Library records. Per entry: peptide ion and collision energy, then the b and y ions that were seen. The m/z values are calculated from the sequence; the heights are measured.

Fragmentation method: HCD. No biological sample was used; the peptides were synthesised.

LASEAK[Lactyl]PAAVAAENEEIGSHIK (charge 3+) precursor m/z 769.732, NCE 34
147.113: 0.32 [y1]
185.128: 0.51 [b2]
260.197: 0.18 [y2]
272.160: 0.41 [b3]
385.208: 0.10 [b7 2+]
397.256: 0.16 [y3]
401.203: 0.26 [b4]
420.727: 0.08 [b8 2+]
456.245: 0.12 [b9 2+]
456.743: 0.08 [y8 2+]
472.240: 0.13 [b5]
484.288: 0.14 [y4]
541.309: 0.53 [y5]
613.804: 0.07 [y11 2+]
654.393: 0.34 [y6]
672.356: 0.20 [b6]
734.376: 0.06 [y14 2+]
769.409: 0.50 [b7]
769.894: 0.35 [y15 2+]
783.436: 0.34 [y7]
818.420: 0.50 [y16 2+]
840.446: 0.09 [b8]
911.483: 0.30 [b9]
912.479: 0.40 [y8]
918.479: 0.14 [y17 2+]
1026.521: 0.60 [y9]
1155.564: 0.48 [y10]
1226.601: 0.75 [y11]
1297.638: 1.00 [y12]
1396.707: 0.29 [y13]
1467.744: 0.18 [y14]
1538.781: 0.04 [y15]
1635.834: 0.50 [y16]

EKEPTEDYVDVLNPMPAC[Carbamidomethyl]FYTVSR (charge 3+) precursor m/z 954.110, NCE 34
175.119: 0.10 [y1]
258.145: 0.04 [b2]
262.151: 0.03 [y2]
361.219: 0.01 [y3]
387.187: 0.05 [b3]
462.267: 0.03 [y4]
496.714: 0.01 [b8 2+]
550.763: 0.13 [y9 2+]
616.284: 0.02 [y10 2+]
625.330: 0.06 [y5]
653.296: 0.03 [b11 2+]
664.810: 0.01 [y11 2+]
772.399: 0.07 [y6]
829.357: 0.03 [b7]
932.429: 0.10 [y7]
992.421: 0.02 [b8]
1003.467: 0.10 [y8]
1091.489: 0.03 [b9]
1100.519: 1.00 [y9]
1206.516: 0.15 [b10]
1231.560: 0.07 [y10]
1305.584: 0.06 [b11]
1328.613: 0.36 [y11]
1418.669: 0.02 [b12]
1442.656: 0.08 [y12]
1532.712: 0.05 [b13]
1555.740: 0.02 [y13]

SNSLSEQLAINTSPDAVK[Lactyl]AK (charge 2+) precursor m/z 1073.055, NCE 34
147.113: 0.18 [y1]
202.082: 0.32 [b2]
289.114: 0.41 [b3]
418.266: 1.00 [y3]
517.334: 0.24 [y4]
588.372: 0.26 [y5]
800.451: 0.80 [y7]
887.483: 0.43 [y8]
988.531: 0.37 [y9]
1102.574: 0.90 [y10]
1215.658: 0.53 [y11]
1286.695: 0.36 [y12]

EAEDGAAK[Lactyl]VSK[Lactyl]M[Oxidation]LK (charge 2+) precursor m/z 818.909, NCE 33
147.113: 0.20 [y1]
201.087: 0.34 [b2]
260.197: 0.16 [y2]
330.130: 0.08 [b3]
407.232: 0.31 [y3]
497.286: 0.08 [y7 2+]
573.215: 0.10 [b6]
607.348: 0.18 [y4]
694.380: 1.00 [y5]
793.449: 0.89 [y6]
844.368: 0.05 [b8]
993.565: 0.52 [y7]
1064.602: 0.79 [y8]
1135.639: 0.14 [y9]
1192.661: 0.28 [y10]
1307.688: 0.17 [y11]
1436.730: 0.05 [y12]

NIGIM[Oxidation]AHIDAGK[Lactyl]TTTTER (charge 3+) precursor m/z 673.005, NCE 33
175.119: 0.54 [y1]
228.134: 0.52 [b2]
285.156: 0.12 [b3]
405.209: 0.08 [y3]
506.257: 0.15 [y4]
607.305: 0.27 [y5]
616.312: 0.15 [b6]
701.352: 0.33 [y12 2+]
708.352: 0.53 [y6]
736.871: 0.09 [y13 2+]
810.388: 0.18 [y14 2+]
866.930: 0.09 [y15 2+]
895.441: 0.83 [y16 2+]
908.468: 0.09 [y7]
965.490: 0.36 [y8]
1036.527: 0.49 [y9]
1109.541: 0.04 [b11]
1151.554: 1.00 [y10]
1264.638: 0.53 [y11]
1401.697: 0.21 [y12]
1472.734: 0.08 [y13]

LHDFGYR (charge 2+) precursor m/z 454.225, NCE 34
175.119: 0.25 [y1]
251.150: 0.42 [b2]
338.182: 0.13 [y2]
366.177: 0.08 [b3]
395.204: 0.09 [y3]
397.683: 0.72 [y6 2+]
542.272: 0.79 [y4]
570.267: 0.01 [b5]
657.299: 1.00 [y5]
733.330: 0.01 [b6]
794.358: 0.09 [y6]

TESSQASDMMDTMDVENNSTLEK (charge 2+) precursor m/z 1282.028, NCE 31
147.113: 0.37 [y1]
231.098: 0.86 [b2]
276.155: 0.23 [y2]
318.130: 0.21 [b3]
389.239: 0.11 [y3]
405.162: 0.08 [b4]
490.287: 0.23 [y4]
533.220: 0.21 [b5]
577.319: 0.34 [y5]
604.257: 0.29 [b6]
691.289: 0.10 [b7]
691.362: 0.32 [y6]
805.405: 1.00 [y7]
806.316: 0.36 [b8]
934.448: 0.45 [y8]
937.357: 0.17 [b9]
1033.516: 0.31 [y9]
1068.397: 0.03 [b10]
1148.543: 0.65 [y10]
1183.424: 0.05 [b11]
1279.583: 0.07 [y11]
1380.631: 0.21 [y12]
1495.658: 0.35 [y13]
1626.699: 0.73 [y14]
1757.739: 0.19 [y15]
1872.766: 0.14 [y16]
1959.798: 0.08 [y17]

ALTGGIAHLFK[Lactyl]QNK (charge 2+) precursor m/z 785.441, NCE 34
147.113: 0.30 [y1]
185.128: 0.63 [b2]
261.156: 0.52 [y2]
286.176: 0.13 [b3]
343.198: 0.04 [b4]
389.214: 0.18 [y3]
400.219: 0.29 [b5]
493.775: 0.13 [y7 2+]
513.303: 0.09 [b6]
529.293: 0.10 [y8 2+]
584.340: 0.07 [b7]
585.835: 0.07 [y9 2+]
589.330: 0.51 [y4]
614.346: 0.08 [y10 2+]
642.857: 0.33 [y11 2+]
693.380: 0.62 [y12 2+]
721.399: 0.32 [b8]
736.399: 0.73 [y5]
749.922: 0.16 [y13 2+]
834.483: 0.37 [b9]
849.483: 0.67 [y6]
981.552: 0.26 [b10]
986.542: 0.81 [y7]
1057.579: 1.00 [y8]
1170.663: 0.06 [y9]
1181.668: 0.30 [b11]
1227.684: 0.21 [y10]
1284.706: 0.52 [y11]
1309.726: 0.19 [b12]
1385.754: 0.49 [y12]
1423.769: 0.08 [b13]

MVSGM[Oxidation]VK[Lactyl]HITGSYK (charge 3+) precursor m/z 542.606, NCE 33
147.113: 0.65 [y1]
199.108: 0.07 [y3 2+]
231.116: 0.36 [b2]
310.176: 0.26 [y2]
397.208: 0.12 [y3]
454.230: 0.27 [y4]
503.272: 0.09 [y8 2+]
552.806: 0.07 [y9 2+]
555.277: 0.45 [y5]
626.324: 0.12 [y10 2+]
654.834: 0.11 [y11 2+]
668.361: 0.20 [y6]
698.350: 1.00 [y12 2+]
747.885: 0.11 [y13 2+]
805.420: 0.62 [y7]
1005.536: 0.45 [y8]
1104.605: 0.23 [y9]

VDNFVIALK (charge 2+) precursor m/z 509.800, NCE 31
147.113: 1.00 [y1]
215.103: 0.59 [b2]
260.197: 0.28 [y2]
329.146: 0.20 [b3]
331.234: 0.32 [y3]
345.731: 0.01 [y6 2+]
444.318: 0.32 [y4]
476.214: 0.11 [b4]
543.386: 0.26 [y5]
690.455: 0.20 [y6]
759.404: 0.02 [b7]
804.498: 0.37 [y7]
919.525: 0.37 [y8]